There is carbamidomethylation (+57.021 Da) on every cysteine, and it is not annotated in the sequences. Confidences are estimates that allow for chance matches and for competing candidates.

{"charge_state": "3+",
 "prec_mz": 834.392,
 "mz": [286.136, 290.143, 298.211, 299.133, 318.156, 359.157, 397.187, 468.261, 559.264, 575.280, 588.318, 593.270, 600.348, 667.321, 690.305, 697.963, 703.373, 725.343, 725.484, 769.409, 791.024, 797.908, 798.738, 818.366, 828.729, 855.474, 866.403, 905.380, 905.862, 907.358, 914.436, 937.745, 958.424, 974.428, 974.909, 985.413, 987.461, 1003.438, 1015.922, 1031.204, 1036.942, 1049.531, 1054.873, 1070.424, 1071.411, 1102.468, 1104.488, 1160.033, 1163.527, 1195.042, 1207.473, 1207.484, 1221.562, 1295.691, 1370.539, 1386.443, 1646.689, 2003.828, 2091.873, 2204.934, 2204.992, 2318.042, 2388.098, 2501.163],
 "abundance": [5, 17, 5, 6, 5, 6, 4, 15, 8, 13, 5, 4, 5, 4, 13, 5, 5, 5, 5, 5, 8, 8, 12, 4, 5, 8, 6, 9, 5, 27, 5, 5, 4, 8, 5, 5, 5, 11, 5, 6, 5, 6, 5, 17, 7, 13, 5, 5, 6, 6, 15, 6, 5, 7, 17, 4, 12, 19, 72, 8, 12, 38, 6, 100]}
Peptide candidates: {"LALLSGHYLYYHYGCDGLDDR": "firm"}
Theoretical neutral mass: 2500.1481 Da
Intensity explained: 43%
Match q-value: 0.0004
Source protein: Ufm1-specific protease 1 (Ufsp1, Q9CZP0)
Protein positions: 29-49
Order not fixed by the main ion series: A2-L3, L4-S5, G6-H7, L9-Y10, G14-C15, G17-D19, D20-R21
Fragment matches:
290.143  y2
298.211  b3
575.280  y5
690.305  y6
797.908  b13^2
828.729  parent-NH3^3
855.474  b8
905.380  y14^2
907.358  y8
1036.942  y17-H2O^2
1070.424  y9
1102.468  y18^2
1207.484  y10
1370.539  y11
1646.689  y13
2003.828  y16
2388.098  y20
2501.163  parent

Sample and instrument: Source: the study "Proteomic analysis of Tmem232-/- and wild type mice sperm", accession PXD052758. This one is from Mus musculus. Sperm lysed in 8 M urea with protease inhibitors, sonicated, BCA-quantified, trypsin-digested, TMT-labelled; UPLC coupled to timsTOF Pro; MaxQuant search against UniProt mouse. The sample: material: sperm from caudal epididymis; time: 8 weeks old; multiplexed genotypes: Tmem232 knockout and wild type. Cleavage enzyme: trypsin. The instrument used was timsTOF Pro. Fragment peaks have been charge-reduced to 1+ wherever their charge could be determined.